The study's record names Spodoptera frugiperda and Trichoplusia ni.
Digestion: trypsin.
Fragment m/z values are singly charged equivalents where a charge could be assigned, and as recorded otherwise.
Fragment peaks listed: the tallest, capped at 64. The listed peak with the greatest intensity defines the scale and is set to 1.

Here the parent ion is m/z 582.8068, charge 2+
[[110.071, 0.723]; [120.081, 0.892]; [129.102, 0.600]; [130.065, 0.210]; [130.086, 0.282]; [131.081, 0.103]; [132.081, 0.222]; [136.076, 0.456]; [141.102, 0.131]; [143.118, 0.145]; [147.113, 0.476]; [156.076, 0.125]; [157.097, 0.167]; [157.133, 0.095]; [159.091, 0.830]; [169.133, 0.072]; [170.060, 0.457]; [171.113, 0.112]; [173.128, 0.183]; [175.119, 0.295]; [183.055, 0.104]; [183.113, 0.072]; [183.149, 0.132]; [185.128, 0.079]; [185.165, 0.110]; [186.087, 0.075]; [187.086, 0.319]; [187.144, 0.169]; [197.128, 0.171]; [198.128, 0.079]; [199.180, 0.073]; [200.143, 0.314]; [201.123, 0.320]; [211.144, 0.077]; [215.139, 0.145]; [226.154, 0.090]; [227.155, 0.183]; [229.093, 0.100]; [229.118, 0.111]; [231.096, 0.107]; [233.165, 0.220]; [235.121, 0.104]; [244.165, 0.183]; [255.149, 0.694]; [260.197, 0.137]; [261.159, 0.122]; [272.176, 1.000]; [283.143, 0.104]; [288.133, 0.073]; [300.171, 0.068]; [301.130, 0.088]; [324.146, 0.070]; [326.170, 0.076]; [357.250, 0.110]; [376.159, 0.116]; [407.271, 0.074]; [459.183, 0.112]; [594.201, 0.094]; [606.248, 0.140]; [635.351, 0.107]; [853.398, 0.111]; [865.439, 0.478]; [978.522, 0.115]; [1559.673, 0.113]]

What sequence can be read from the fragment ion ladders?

Precursor: m/z 582.8068; charge: 2+; neutral mass: 1163.599 Da.

y series, reading in from the C-terminus, initial value water plus a proton (19.018):
y1 147.113: +128.095 = K
y2 260.197: +113.084 = L/I
y3 407.271: +147.074 = F
y5 635.351: +228.080 = a gap that may be M + P, or N + N (this step gives no order)
y7 865.439: +230.088 = a gap that may be E + T (this step gives no order)
y8 978.522: +113.083 = L/I
Last y ion to MH+: 186.08 = W

Combined: WL<gap 230.088><gap 228.080>FLK. These steps give only the mass of each gap. Any L could be I.

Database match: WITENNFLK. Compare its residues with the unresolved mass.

230.088: TE, 230.090 by calculation
228.080: NN, 228.086 by calculation
Total: 1163.598 Da calculated, 1163.599 Da from the precursor.

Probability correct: 0.99
Ion assignments: 272.176 is a2, 120.081 is immonium F, 159.091 is immonium W, 129.102 is y1-H2O, 865.439 is y7, 147.113 is y1, 130.086 is y1-NH3, 260.197 is y2, 261.159 is y4^2, 376.159 is int NNF, 978.522 is y8, 459.183 is int TENN, 635.351 is y5, 407.271 is y3, 300.171 is b2